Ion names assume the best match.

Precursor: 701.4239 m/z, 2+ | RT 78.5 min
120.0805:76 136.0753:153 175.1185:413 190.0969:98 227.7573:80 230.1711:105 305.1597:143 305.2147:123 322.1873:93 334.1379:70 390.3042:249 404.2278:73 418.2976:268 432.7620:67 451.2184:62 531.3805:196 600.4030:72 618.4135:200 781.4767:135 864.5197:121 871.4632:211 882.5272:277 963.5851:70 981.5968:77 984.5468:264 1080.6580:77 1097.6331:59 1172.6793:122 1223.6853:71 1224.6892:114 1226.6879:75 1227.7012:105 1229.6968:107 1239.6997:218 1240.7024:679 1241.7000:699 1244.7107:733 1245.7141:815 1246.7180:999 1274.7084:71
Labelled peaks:
  120.08 imm F
  136.08 imm Y
  175.12 y1
  305.16 y2-NH3
  305.21 cleaved tag
  322.19 y2
  390.30 a1
  404.23 y3-NH3
  418.30 b1
  451.22 int(SYTV)
  531.38 b2
  600.40 b3-H2O
  618.41 b3
  781.48 b4
  864.52 b5-H2O
  871.46 y7
  882.53 b5
  963.59 b6-H2O
  981.60 b6
  984.55 y8
  1080.66 b7
Sequences that fit:
1. [TMTpro]-IISYTVVFR (near certain)
Molecular formula: C61[13C]7H109N13[15N]2O16; Monoisotopic mass: 1400.8352 Da; Error: -1.4 ppm; Cleavages seen: 8 of 8

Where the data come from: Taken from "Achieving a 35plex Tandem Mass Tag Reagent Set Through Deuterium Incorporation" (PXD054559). Origin (species): Homo sapiens. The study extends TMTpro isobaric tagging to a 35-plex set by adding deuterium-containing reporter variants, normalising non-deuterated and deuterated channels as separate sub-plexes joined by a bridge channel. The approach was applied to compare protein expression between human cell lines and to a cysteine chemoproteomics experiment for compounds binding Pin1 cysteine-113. Sample conditions: material: cells. The proteins underwent trypsin digestion. Ions fragmented via HCD.